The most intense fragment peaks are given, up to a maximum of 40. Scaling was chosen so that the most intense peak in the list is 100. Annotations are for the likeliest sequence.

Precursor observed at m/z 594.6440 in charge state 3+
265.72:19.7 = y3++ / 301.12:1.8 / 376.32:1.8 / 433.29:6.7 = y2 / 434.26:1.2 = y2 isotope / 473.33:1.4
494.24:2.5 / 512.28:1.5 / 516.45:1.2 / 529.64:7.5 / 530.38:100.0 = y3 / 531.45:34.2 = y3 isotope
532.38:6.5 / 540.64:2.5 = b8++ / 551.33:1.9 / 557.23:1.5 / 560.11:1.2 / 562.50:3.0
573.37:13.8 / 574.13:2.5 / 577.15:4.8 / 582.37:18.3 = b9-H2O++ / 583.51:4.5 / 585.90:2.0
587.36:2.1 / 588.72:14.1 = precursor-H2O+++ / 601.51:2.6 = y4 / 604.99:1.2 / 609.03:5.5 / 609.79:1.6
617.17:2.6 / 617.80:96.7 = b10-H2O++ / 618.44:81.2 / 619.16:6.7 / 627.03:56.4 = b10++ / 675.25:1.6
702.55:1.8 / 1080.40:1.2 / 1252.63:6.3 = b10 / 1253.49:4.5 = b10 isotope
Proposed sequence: (tmt)-TDSDTTTETAPGK(tmt) (90%)
Error: +0.3 ppm
Share of listed intensity explained: 69%
Precursor neutral mass: 1780.910 Da
Order not fixed by the main ion series: T1-E8, G12-K13

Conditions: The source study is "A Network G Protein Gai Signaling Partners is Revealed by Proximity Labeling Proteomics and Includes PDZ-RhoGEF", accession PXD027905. The sample is from Homo sapiens. The proteins underwent trypsin digestion. Instrument used: Orbitrap Fusion. Fragmentation used: CID. Fragment masses are of low resolution, good to about 0.5 m/z.